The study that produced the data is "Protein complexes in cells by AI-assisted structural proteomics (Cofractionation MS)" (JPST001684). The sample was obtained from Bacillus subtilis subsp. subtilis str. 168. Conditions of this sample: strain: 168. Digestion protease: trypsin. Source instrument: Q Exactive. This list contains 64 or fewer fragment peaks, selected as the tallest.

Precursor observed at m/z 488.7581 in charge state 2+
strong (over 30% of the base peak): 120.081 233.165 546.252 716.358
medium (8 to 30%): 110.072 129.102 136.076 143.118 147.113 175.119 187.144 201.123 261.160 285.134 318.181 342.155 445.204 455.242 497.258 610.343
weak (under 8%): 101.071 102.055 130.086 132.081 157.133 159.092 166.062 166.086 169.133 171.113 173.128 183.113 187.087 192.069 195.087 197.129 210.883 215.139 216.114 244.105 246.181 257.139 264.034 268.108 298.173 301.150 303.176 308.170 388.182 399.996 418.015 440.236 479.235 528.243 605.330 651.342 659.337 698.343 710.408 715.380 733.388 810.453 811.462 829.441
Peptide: FIGITGSN[Ammonia-loss]GK (75%) or anything else (25%)
Precursor neutral mass: 975.502 Da
Assigned peaks:
y1+: 147.113
y3+: 301.150
y4+: 388.182
y5+: 445.204
y6+: 546.252
y7+: 659.337
y8+: 716.358
y9+: 829.441
b2+: 261.160
b3+: 318.181
y1-H2O+: 129.102
y1-NH3+: 130.086
y6-H2O+: 528.243
y8-H2O+: 698.343
a2+: 233.165
internal IG-CO: 143.118
internal IG: 171.113
internal IT-CO: 187.144
internal IT-H2O: 197.129
internal IT: 215.139
imm. F: 120.081